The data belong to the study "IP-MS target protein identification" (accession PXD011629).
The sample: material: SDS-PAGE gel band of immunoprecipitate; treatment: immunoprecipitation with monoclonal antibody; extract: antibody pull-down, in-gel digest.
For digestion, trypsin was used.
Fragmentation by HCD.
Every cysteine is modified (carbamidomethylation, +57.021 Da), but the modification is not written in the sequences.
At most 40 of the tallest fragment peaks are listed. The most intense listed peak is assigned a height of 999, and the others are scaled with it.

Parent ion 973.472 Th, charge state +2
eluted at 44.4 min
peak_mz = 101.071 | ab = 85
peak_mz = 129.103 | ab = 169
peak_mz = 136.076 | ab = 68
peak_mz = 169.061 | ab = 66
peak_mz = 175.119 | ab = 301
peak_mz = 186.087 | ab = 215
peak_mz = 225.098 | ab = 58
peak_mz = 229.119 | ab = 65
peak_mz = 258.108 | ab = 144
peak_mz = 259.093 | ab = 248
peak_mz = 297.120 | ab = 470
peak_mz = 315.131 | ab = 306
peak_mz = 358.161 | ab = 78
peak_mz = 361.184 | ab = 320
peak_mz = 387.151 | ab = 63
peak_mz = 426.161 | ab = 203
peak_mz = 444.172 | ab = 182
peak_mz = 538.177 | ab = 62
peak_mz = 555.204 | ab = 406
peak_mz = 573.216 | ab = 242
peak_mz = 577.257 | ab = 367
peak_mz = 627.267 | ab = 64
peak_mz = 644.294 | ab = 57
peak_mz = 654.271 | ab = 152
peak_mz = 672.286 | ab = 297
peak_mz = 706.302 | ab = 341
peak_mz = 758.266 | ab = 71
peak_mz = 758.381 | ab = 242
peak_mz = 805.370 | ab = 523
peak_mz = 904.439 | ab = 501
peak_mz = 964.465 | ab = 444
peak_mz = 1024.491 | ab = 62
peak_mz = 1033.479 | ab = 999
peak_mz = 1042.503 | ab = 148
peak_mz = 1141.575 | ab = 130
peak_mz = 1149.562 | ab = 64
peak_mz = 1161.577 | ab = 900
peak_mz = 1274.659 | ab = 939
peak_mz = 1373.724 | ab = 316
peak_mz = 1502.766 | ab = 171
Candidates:
1) EGQEEVLKEVVESEGER (confidence 99%)
Chemical formula: C80H132N22O34 | Cleavages seen: 12 of 16 | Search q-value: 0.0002 | From protein: SWI/SNF complex subunit SMARCC2 (SMARCC2, Q8TAQ2) | Taxon: Homo sapiens | Observed mass: 1944.929 Da
Assignments:
peak_mz = 101.071 | ab = 85 | id = imm Q
peak_mz = 129.103 | ab = 169 | id = unassigned
peak_mz = 136.076 | ab = 68 | id = unassigned
peak_mz = 169.061 | ab = 66 | id = b2-H2O
peak_mz = 175.119 | ab = 301 | id = y1
peak_mz = 186.087 | ab = 215 | id = int(GQ)
peak_mz = 225.098 | ab = 58 | id = unassigned
peak_mz = 229.119 | ab = 65 | id = int(EV)
peak_mz = 258.108 | ab = 144 | id = int(QE)
peak_mz = 259.093 | ab = 248 | id = int(EE)
peak_mz = 297.120 | ab = 470 | id = b3-H2O
peak_mz = 315.131 | ab = 306 | id = b3
peak_mz = 358.161 | ab = 78 | id = int(EEV)
peak_mz = 361.184 | ab = 320 | id = y3
peak_mz = 387.151 | ab = 63 | id = int(QEE)
peak_mz = 426.161 | ab = 203 | id = b4-H2O
peak_mz = 444.172 | ab = 182 | id = b4
peak_mz = 538.177 | ab = 62 | id = unassigned
peak_mz = 555.204 | ab = 406 | id = b5-H2O
peak_mz = 573.216 | ab = 242 | id = b5
peak_mz = 577.257 | ab = 367 | id = y5
peak_mz = 627.267 | ab = 64 | id = unassigned
peak_mz = 644.294 | ab = 57 | id = a6
peak_mz = 654.271 | ab = 152 | id = b6-H2O
peak_mz = 672.286 | ab = 297 | id = b6
peak_mz = 706.302 | ab = 341 | id = y6
peak_mz = 758.266 | ab = 71 | id = unassigned
peak_mz = 758.381 | ab = 242 | id = unassigned
peak_mz = 805.370 | ab = 523 | id = y7
peak_mz = 904.439 | ab = 501 | id = y8
peak_mz = 964.465 | ab = 444 | id = precursor-H2O^2
peak_mz = 1024.491 | ab = 62 | id = b9-H2O
peak_mz = 1033.479 | ab = 999 | id = y9
peak_mz = 1042.503 | ab = 148 | id = b9
peak_mz = 1141.575 | ab = 130 | id = b10
peak_mz = 1149.562 | ab = 64 | id = unassigned
peak_mz = 1161.577 | ab = 900 | id = y10
peak_mz = 1274.659 | ab = 939 | id = y11
peak_mz = 1373.724 | ab = 316 | id = y12
peak_mz = 1502.766 | ab = 171 | id = y13